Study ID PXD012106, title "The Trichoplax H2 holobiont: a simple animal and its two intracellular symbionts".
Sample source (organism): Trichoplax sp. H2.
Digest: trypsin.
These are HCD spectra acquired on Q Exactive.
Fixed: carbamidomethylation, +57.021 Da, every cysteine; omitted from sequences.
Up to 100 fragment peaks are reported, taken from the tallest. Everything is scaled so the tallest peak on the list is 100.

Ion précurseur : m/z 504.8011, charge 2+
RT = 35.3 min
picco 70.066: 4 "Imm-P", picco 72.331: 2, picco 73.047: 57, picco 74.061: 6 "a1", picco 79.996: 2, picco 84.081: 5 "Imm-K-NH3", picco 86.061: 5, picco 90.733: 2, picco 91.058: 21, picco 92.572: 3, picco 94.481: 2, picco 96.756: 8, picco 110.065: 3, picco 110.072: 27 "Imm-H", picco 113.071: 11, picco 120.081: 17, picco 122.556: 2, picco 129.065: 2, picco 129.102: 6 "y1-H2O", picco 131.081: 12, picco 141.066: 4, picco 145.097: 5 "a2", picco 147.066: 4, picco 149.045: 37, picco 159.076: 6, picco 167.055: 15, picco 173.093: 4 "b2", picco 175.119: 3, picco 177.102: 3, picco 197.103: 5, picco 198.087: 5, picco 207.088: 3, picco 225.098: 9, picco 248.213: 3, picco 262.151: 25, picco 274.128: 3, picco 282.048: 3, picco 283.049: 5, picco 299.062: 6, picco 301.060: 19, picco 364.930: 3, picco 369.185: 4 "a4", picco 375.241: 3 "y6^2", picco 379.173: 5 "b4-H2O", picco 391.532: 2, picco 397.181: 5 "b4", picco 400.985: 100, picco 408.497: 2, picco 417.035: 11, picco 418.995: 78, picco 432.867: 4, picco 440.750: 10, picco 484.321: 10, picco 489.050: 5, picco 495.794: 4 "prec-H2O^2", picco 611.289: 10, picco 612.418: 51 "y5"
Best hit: TASHPVLRK - probable
Monoisotopic mass: 1007.5876 Da | Precursor mass error: +0.0 ppm | Intensity explained: 19% | Cleavages seen: 3 of 8 | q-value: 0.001 | Observed mass: 1007.588 Da